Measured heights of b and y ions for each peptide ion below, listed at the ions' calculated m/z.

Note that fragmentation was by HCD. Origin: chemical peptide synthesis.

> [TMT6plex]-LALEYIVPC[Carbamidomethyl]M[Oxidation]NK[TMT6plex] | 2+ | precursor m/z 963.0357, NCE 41
343.2543 559 b1+
376.2757 200 y1+
414.2914 739 b2+
490.3187 150 y2+
527.3754 410 b3+
637.3541 10 y3+
656.4180 999 b4+
819.4814 739 b5+
894.4375 60 y5+
932.5654 330 b6+
1031.6338 140 b7+

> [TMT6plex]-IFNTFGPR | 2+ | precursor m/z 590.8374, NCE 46
175.1190 425 y1+
272.1717 191 y2+
329.1932 255 y3+
343.2543 882 b1+
476.2616 266 y4+
490.3227 680 b2+
604.3656 999 b3+
691.3522 128 y6+
705.4133 478 b4+
838.4206 308 y7+
852.4817 74 b5+
909.5032 74 b6+

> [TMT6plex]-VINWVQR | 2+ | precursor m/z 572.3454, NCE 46
175.1190 619 y1+
303.1775 120 y2+
329.2386 569 b1+
402.2459 70 y3+
442.3227 410 b2+
556.3656 999 b3+
588.3253 80 y4+
702.3682 70 y5+
742.4449 160 b4+
815.4523 90 y6+
841.5134 20 b5+

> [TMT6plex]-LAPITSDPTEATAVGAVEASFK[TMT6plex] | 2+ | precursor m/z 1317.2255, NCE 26
414.2914 500 b2+
927.5349 999 b7+
1037.5829 250 y8+
1706.9163 250 y15+

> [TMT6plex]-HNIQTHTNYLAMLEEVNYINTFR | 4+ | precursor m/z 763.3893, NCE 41
175.1190 410 y1+
322.1874 60 y2+
392.5421 70 b8+++
423.2350 110 y3+
480.7643 80 b6++
481.2720 90 b2+
531.2881 210 b7++
537.2780 240 y4+
588.3096 679 b8++
594.3561 90 b3+
650.3621 350 y5+
669.8412 999 b9++
722.4147 200 b4+
726.3833 539 b10++
761.9019 799 b11++
813.4254 240 y6+
823.4623 180 b5+
827.4221 140 b12++
910.4567 100 b21+++
927.4683 410 y7+
948.4854 130 b14++
960.5213 110 b6+
1026.5367 130 y8+
1155.5793 90 y9+
1285.6390 50 y21++

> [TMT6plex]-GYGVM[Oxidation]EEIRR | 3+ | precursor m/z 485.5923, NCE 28
175.1190 999 y1+
222.6557 999 y3++
287.1770 500 y4++
450.2550 500 b2+
507.2765 749 b3+
606.3448 749 b4+
640.8290 500 b9++

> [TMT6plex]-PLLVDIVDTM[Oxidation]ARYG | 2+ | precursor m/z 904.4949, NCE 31
239.1026 90 y2+
440.3070 509 b2+
553.3911 719 b3+
652.4595 400 b4+
714.3239 609 y6+
767.4865 999 b5+
785.4472 160 b12++
880.5705 320 b6+
979.6389 180 b7+
1041.5034 260 y9+
1094.6659 769 b8+
1255.5988 210 y11+

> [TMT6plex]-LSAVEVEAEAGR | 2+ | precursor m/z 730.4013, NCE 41
175.1190 450 y1+
232.1404 100 y2+
303.1775 689 y3+
343.2543 440 b1+
430.2863 370 b2+
432.2201 90 y4+
501.3234 509 b3+
503.2572 559 y5+
600.3918 440 b4+
632.2998 110 y6+
729.4344 999 b5+
731.3682 340 y7+
828.5028 320 b6+
860.4108 170 y8+
957.5454 280 b7+
959.4792 130 y9+
1028.5825 120 b8+
1030.5164 160 y10+
1117.5483 480 y11+
1157.6251 70 b9+

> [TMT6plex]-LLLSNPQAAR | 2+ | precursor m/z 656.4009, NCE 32
175.1190 592 y1+
246.1561 74 y2+
317.1932 74 y3+
343.2543 999 b1+
456.3383 666 b2+
542.3045 296 y5+
569.4224 407 b3+
743.3795 407 y7+
770.4974 666 b5+
856.4636 407 y8+
969.5476 629 y9+
995.6087 74 b7+
1066.6458 74 b8+
1137.6830 111 b9+